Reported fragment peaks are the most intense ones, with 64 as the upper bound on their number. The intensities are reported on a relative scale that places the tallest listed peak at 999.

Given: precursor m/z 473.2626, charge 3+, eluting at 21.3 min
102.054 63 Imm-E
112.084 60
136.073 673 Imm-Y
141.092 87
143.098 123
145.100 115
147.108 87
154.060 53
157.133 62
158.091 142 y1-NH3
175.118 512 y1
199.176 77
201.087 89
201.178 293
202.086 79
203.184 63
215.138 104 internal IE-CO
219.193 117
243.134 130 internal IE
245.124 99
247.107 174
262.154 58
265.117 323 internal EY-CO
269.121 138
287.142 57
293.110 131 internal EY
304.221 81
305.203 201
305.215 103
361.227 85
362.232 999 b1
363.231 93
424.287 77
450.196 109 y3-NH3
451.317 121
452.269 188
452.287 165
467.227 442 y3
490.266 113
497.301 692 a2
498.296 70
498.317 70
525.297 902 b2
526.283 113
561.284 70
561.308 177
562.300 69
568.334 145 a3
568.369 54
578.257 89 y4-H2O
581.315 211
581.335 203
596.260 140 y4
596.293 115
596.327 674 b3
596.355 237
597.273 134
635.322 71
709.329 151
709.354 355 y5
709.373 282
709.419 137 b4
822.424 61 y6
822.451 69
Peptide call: (itraq8)-GYALIEYER (secure)
Elemental formula: C58[13C]7H100N15[15N]O19; Calculated mass: 1416.7556 Da; Error: +7.3 ppm; Bond coverage: 7 of 8; Protein: RRM domain-containing protein (Ahy_A05g024753, A0A445D6I7); Neutral mass: 1416.766 Da; Order not fixed by the main ion series: Y7-E8

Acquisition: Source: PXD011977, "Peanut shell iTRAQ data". Species of origin: Arachis hypogaea. Recorded for this sample: run type: fraction series; material: shell; extract: high-pH reversed-phase peptide fraction; itraq channels: mixed treatment conditions. Proteolysis was carried out with trypsin. The measurements were made on TripleTOF 5600.